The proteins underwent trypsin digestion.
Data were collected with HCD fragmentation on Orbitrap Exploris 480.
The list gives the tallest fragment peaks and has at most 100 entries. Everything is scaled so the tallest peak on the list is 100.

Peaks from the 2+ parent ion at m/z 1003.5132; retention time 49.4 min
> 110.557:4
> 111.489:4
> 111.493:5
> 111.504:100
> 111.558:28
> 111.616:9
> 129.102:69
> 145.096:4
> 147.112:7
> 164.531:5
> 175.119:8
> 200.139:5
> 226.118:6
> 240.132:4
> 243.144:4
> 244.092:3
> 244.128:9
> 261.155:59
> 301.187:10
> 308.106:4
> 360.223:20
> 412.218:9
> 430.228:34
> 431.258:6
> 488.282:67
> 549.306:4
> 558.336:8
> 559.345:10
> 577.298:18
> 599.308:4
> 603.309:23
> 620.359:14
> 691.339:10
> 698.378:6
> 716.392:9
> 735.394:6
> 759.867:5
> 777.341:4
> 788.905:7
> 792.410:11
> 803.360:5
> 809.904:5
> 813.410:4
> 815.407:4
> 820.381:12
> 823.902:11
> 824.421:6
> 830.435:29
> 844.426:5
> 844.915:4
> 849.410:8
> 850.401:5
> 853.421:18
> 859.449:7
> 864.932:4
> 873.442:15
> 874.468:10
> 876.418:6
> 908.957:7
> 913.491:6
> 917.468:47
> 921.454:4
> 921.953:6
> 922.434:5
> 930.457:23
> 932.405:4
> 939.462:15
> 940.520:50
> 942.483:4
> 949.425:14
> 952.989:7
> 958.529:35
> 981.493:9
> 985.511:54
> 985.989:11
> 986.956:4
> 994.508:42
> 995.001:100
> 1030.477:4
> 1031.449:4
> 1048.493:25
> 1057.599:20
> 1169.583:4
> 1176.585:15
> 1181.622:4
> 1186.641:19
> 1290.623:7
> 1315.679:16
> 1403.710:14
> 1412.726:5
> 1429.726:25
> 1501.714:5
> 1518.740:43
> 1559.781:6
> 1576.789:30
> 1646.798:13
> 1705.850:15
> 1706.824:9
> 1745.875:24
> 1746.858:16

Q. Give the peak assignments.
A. y1 +K at 147.112 | y2 +N at 261.155 | y3 +V at 360.223 | y4 +A at 431.258 | y5 +G at 488.282 | y6 +D at 603.309 | y7 +I at 716.392 | y8 +N at 830.435 | y9 +K at 958.529 | y10 +V at 1057.599 | y11 +E at 1186.641 | y12 +E at 1315.679 | y13 +N at 1429.726 | y14 +F at 1576.789 | y14++ at 788.905 | y15 +E at 1705.850 | y15++ at 853.421 | y16++ +K at 917.468 | y17++ +A at 952.989 | b3 +TAK at 301.187 | b4 +E at 430.228 | b5 +F at 577.298 | b6 +N at 691.339 | b7 +E at 820.381 | b8 +E at 949.425 | b9 +V at 1048.493 | b10 +K at 1176.585 | b11 +N at 1290.623 | b12 +I at 1403.710 | b13 +D at 1518.740 | b13++ at 759.867 | b15 +GA at 1646.798 | b15++ at 823.902 | b16 +V at 1745.875 | b16++ at 873.442 | b17++ +N at 930.457 | y1-H2O at 129.102 | y2-H2O at 243.144 | y2-NH3 at 244.128 | y7-H2O at 698.378 | y8-NH3 at 813.410 | y9-H2O at 940.520 | y15-NH3++ at 844.915 | y16-NH3++ at 908.957 | b4-H2O at 412.218 | b7-NH3 at 803.360 | b8-NH3 at 932.405 | b9-H2O at 1030.477 | b13-NH3 at 1501.714 | b17-H2O++ at 921.454 | b17-NH3++ at 921.953 | a2 at 145.096 | a5 at 549.306 | prec-H2O++ at 994.508 | prec-NH3++ at 995.001 | int AK at 200.139 | int NE at 244.092

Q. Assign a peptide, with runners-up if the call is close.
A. TAKEFNEEVKNIDGAVNK
How sure: 0.99

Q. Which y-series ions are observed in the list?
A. y1, y2, y3, y4, y5, y6, y7, y8, y9, y10, y11, y12, y13, y14, y15, y16 and y17.

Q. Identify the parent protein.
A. Tetratricopeptide repeat protein (DWX27_16610, A0A412P5Y6, Bacteroides intestinalis), residues 197 to 214.

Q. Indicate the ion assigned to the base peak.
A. The peak at m/z 995.001 is the ion prec-NH3++, which here means the whole peptide after loss of ammonia.